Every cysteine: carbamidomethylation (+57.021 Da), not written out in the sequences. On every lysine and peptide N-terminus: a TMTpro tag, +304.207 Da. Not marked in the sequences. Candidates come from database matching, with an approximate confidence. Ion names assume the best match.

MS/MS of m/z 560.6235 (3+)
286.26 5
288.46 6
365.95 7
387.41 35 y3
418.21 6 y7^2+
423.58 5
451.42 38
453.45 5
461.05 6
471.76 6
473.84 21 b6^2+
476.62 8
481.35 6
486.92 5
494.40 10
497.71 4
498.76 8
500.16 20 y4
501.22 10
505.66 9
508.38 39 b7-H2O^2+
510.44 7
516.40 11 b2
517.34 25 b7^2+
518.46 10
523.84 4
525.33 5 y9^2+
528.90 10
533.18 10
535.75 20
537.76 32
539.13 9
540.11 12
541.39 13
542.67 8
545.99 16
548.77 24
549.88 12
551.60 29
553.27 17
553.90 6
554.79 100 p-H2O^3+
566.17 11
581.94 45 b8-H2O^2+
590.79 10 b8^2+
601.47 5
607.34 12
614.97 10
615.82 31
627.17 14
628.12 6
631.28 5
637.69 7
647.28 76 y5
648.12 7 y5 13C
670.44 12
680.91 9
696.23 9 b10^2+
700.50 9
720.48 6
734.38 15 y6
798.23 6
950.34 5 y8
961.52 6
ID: NPDVDTSFLPDR
ID confidence: 99%
Monoisotopic mass: 1678.8487 Da; Cleavages seen: 9 of 11; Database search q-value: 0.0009; Stretches of unproven order: N1-P2, D11-R12

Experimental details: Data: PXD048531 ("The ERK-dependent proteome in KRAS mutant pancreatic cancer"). The material is from Homo sapiens. Digested with trypsin. Setup: Orbitrap Fusion Lumos, CID. Fragment tolerance: 0.5 m/z.